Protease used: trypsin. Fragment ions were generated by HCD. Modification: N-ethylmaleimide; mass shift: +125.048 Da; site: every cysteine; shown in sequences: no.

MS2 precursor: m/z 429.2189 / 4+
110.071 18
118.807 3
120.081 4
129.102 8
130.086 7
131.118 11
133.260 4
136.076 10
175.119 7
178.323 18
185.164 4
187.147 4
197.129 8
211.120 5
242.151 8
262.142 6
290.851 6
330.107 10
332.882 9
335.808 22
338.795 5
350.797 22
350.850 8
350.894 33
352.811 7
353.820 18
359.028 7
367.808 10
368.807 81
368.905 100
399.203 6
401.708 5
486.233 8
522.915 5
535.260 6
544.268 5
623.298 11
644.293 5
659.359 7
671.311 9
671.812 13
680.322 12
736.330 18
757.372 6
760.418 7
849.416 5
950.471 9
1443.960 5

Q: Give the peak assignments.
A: 736.330 (y6), 110.071 (immonium H), 671.812 (y12-17^2), 680.322 (y12^2), 623.298 (y11^2), 136.076 (immonium Y), 950.471 (y8), 671.311 (y12-18^2), 242.151 (b2), 486.233 (y4), 129.102 (y1-18), 130.086 (y1-17), 399.203 (y3), 535.260 (y9-18^2), 262.142 (y2), 544.268 (y9^2), 849.416 (y7)

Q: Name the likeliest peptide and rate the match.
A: LQLNGTHTISYSHDK, very high, 99%

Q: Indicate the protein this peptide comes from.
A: RHTO0S13e04324g1_1 (RHTO0S_13e04324g, A0A061BAL6, Rhodotorula toruloides), residues 171 to 185 (shared; other genes: 1).

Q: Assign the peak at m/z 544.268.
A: Assignment for m/z 544.268: y9^2, i.e. the last 9 residues (HTISYSHDK), charge 2+.

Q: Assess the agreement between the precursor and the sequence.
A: Theory gives m/z 429.2193; the error is then -1.0 ppm.

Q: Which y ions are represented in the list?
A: y2, y3, y4, y6, y7, y8, y9, y11 and y12.